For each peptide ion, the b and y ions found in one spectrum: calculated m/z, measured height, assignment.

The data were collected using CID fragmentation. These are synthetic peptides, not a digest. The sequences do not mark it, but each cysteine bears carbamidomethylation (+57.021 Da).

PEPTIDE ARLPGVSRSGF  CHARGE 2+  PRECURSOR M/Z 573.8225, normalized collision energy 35
<peaks>
* 166.086,40 "y1"
* 223.108,50 "y2"
* 228.146,210 "b2"
* 277.140,10 "y5²⁺"
* 310.140,30 "y3"
* 341.230,190 "b3"
* 355.185,10 "y7²⁺"
* 403.711,270 "y8²⁺"
* 419.256,310 "b8²⁺"
* 438.282,20 "b4"
* 460.253,90 "y9²⁺"
* 462.772,80 "b9²⁺"
* 466.241,30 "y4"
* 491.283,180 "b10²⁺"
* 495.304,40 "b5"
* 538.304,80 "y10²⁺"
* 553.273,130 "y5"
* 594.372,180 "b6"
* 652.341,50 "y6"
* 681.404,100 "b7"
* 709.363,150 "y7"
* 806.416,999 "y8"
* 919.500,480 "y9"
</peaks>

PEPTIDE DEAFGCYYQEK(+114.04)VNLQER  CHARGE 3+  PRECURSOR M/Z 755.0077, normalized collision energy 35
<peaks>
* 245.077,190 "b2"
* 304.162,30 "y2"
* 316.114,240 "b3"
* 379.711,20 "y6²⁺"
* 432.220,70 "y3"
* 463.182,110 "b4"
* 500.780,70 "y7²⁺"
* 520.204,40 "b5"
* 545.304,120 "y4"
* 565.302,110 "y8²⁺"
* 629.331,160 "y9²⁺"
* 659.347,260 "y5"
* 680.234,120 "b6"
* 710.863,270 "y10²⁺"
* 758.416,20 "y6"
* 792.394,160 "y11²⁺"
* 802.838,60 "b12²⁺"
* 843.298,30 "b7"
* 872.410,230 "y12²⁺"
* 900.920,999 "y13²⁺"
* 916.401,90 "b14²⁺"
* 974.455,609 "y14²⁺"
* 980.431,40 "b15²⁺"
* 1000.553,60 "y7"
* 1006.361,170 "b8"
* 1009.973,639 "y15²⁺"
* 1044.952,30 "b16²⁺"
* 1074.494,20 "y16²⁺"
* 1129.596,30 "y8"
* 1134.420,90 "b9"
* 1263.462,30 "b10"
</peaks>

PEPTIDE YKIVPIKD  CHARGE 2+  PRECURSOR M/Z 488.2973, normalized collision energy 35
<peaks>
* 252.663,20 "b4²⁺"
* 262.140,130 "y2"
* 286.176,20 "y5²⁺"
* 292.166,539 "b2"
* 301.189,20 "b5²⁺"
* 342.718,50 "y6²⁺"
* 375.224,250 "y3"
* 405.250,300 "b3"
* 406.766,110 "y7²⁺"
* 421.779,180 "b7²⁺"
* 472.277,859 "y4"
* 504.318,430 "b4"
* 571.345,450 "y5"
* 601.371,50 "b5"
* 684.429,999 "y6"
* 714.455,390 "b6"
* 812.524,20 "y7"
* 842.550,70 "b7"
</peaks>

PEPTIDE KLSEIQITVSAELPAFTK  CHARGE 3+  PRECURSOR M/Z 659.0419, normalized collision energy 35
<peaks>
* 242.186,10 "b2"
* 248.160,50 "y2"
* 282.163,10 "y5²⁺"
* 329.218,10 "b3"
* 395.229,30 "y3"
* 403.226,20 "y7²⁺"
* 406.747,20 "b7²⁺"
* 438.745,20 "y8²⁺"
* 457.271,70 "b8²⁺"
* 458.261,20 "b4"
* 466.266,20 "y4"
* 482.261,130 "y9²⁺"
* 506.806,100 "b9²⁺"
* 531.795,110 "y10²⁺"
* 550.322,210 "b10²⁺"
* 563.319,999 "y5"
* 571.345,140 "b5"
* 582.319,70 "y11²⁺"
* 585.840,270 "b11²⁺"
* 638.861,50 "y12²⁺"
* 650.361,390 "b12²⁺"
* 676.403,390 "y6"
* 699.404,100 "b6"
* 702.890,20 "y13²⁺"
* 706.903,949 "b13²⁺"
* 755.430,40 "b14²⁺"
* 790.948,90 "b15²⁺"
* 805.445,789 "y7"
* 812.488,110 "b7"
* 823.954,20 "y15²⁺"
* 864.483,250 "b16²⁺"
* 867.470,40 "y16²⁺"
* 876.483,260 "y8"
* 913.535,90 "b8"
* 915.006,80 "b17²⁺"
* 963.515,460 "y9"
* 1012.604,130 "b9"
* 1062.583,50 "y10"
* 1099.636,30 "b10"
* 1163.631,10 "y11"
* 1170.673,20 "b11"
* 1299.715,30 "b12"
</peaks>

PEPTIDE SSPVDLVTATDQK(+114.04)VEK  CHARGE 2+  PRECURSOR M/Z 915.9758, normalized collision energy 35
<peaks>
* 272.124,40 "b3"
* 276.155,10 "y2"
* 371.193,20 "b4"
* 375.224,50 "y3"
* 486.219,40 "b5"
* 516.770,10 "y8²⁺"
* 567.293,40 "y9²⁺"
* 599.304,80 "b6"
* 617.362,90 "y4"
* 673.370,20 "y11²⁺"
* 698.372,130 "b7"
* 728.868,60 "b13²⁺"
* 730.883,70 "y12²⁺"
* 745.420,200 "y5"
* 778.402,20 "b14²⁺"
* 780.417,10 "y13²⁺"
* 799.420,80 "b8"
* 828.944,549 "y14²⁺"
* 842.923,50 "b15²⁺"
* 860.447,240 "y6"
* 870.457,120 "b9"
* 872.460,90 "y15²⁺"
* 961.495,509 "y7"
* 971.504,50 "b10"
* 1032.532,420 "y8"
* 1086.531,70 "b11"
* 1133.580,999 "y9"
* 1214.590,50 "b12"
* 1232.648,360 "y10"
* 1345.732,90 "y11"
* 1456.728,50 "b13"
* 1460.759,70 "y12"
* 1555.796,70 "b14"
* 1559.828,60 "y13"
* 1684.839,50 "b15"
</peaks>

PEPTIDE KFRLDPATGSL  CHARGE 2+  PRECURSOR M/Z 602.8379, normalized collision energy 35
<peaks>
* 219.134,20 "y2"
* 276.171,10 "b2"
* 377.203,50 "y4"
* 414.740,60 "b7²⁺"
* 432.272,30 "b3"
* 448.240,30 "y5"
* 465.256,140 "y9²⁺"
* 493.775,100 "b9²⁺"
* 537.291,829 "b10²⁺"
* 545.293,769 "y6"
* 660.383,999 "b5"
* 757.436,10 "b6"
* 773.404,10 "y8"
* 828.473,140 "b7"
* 929.520,50 "b8"
* 986.542,40 "b9"
* 1073.574,30 "b10"
* 1076.573,50 "y10"
</peaks>

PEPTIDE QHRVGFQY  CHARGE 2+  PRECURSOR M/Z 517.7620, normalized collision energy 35
<peaks>
* 182.081,500 "y1"
* 266.125,71 "b2"
* 310.140,785 "y2"
* 363.196,642 "b6²⁺"
* 422.226,214 "b3"
* 427.225,999 "b7²⁺"
* 453.733,214 "y7²⁺"
* 457.208,143 "y3"
* 613.298,357 "y5"
* 725.384,428 "b6"
* 769.399,714 "y6"
* 853.443,428 "b7"
</peaks>

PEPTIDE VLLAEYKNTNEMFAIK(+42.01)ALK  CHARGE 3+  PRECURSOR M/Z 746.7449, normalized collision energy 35
<peaks>
* 213.160,20 "b2"
* 260.197,60 "y2"
* 307.715,20 "y5²⁺"
* 326.244,70 "b3"
* 331.234,100 "y3"
* 343.234,30 "y6²⁺"
* 397.281,70 "b4"
* 409.245,10 "b7²⁺"
* 416.768,90 "y7²⁺"
* 482.288,130 "y8²⁺"
* 501.340,330 "y4"
* 516.790,10 "b9²⁺"
* 526.324,110 "b5"
* 546.810,50 "y9²⁺"
* 573.811,150 "b10²⁺"
* 603.831,20 "y10²⁺"
* 614.424,380 "y5"
* 638.333,609 "b11²⁺"
* 654.355,40 "y11²⁺"
* 685.461,569 "y6"
* 689.387,180 "b6"
* 703.853,390 "b12²⁺"
* 711.376,80 "y12²⁺"
* 775.424,80 "y13²⁺"
* 777.387,230 "b13²⁺"
* 812.906,350 "b14²⁺"
* 817.482,30 "b7"
* 832.529,779 "y7"
* 856.956,270 "y14²⁺"
* 869.448,180 "b15²⁺"
* 921.477,320 "y15²⁺"
* 931.525,60 "b8"
* 954.500,330 "b16²⁺"
* 956.995,470 "y16²⁺"
* 963.570,290 "y8"
* 990.019,280 "b17²⁺"
* 1013.538,999 "y17²⁺"
* 1032.572,100 "b9"
* 1046.561,819 "b18²⁺"
* 1070.080,20 "y18²⁺"
* 1092.612,80 "y9"
* 1146.615,50 "b10"
* 1206.655,20 "y10"
* 1275.658,90 "b11"
* 1406.698,50 "b12"
* 1553.767,20 "b13"
* 1737.888,10 "b15"
</peaks>